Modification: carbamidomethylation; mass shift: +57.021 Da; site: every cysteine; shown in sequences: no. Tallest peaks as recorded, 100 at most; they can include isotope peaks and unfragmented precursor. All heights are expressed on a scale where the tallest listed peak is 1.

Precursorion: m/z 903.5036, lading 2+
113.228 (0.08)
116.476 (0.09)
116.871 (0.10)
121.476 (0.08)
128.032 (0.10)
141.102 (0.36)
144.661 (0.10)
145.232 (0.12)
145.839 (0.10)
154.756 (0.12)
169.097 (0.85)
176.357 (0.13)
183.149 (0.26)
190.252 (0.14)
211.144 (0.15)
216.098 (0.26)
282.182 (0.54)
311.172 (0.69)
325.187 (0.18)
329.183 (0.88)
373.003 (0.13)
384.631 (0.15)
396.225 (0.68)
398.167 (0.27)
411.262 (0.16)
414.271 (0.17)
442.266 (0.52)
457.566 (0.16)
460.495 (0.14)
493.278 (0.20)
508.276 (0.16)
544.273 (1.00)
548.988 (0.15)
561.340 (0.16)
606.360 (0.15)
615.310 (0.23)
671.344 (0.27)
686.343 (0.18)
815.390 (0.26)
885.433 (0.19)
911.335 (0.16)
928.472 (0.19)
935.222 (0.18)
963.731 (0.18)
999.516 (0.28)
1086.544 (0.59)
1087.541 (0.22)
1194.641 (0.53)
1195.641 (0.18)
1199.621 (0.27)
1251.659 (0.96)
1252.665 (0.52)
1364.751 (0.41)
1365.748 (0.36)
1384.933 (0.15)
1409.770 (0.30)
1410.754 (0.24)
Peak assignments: 508.276 y4 | 671.344 y5 +Y | 885.433 y7 +DV | 1194.641 y10 +PVI | 1251.659 y11 +G | 1364.751 y12 +I | 329.183 b3 +ISQ | 442.266 b4 +I | 311.172 b3-18 | 414.271 a4 | 1195.641 y10 isotope | 1252.665 y11 isotope | 1365.748 y12 isotope
Proposed peptide: ISQIIGPVIDVYFDVK
Conf.: 0.90
Formula: C86H136N18O24 | Calculated monoisotopic mass: 1804.9975 Da | Matched intensity: 36% | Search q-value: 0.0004 | Protein: ATP synthase subunit beta (atpD, A0A0H5B424)

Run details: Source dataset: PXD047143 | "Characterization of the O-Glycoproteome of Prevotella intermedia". The sample was obtained from Prevotella intermedia ATCC 25611 = DSM 20706. Prevotella intermedia was fractionated into membrane, soluble, detergent-extracted inner membrane and outer membrane vesicle samples to characterise its O-glycoproteome. Some membrane and vesicle samples were partially deglycosylated with trifluoromethanesulfonic acid. Proteins were separated by SDS-PAGE into 12 gel segments, digested and analysed by LC-MS/MS. The sample: strain: ATCC 25611. Proteins were proteolysed with trypsin. The measurements were made on Orbitrap Fusion Lumos.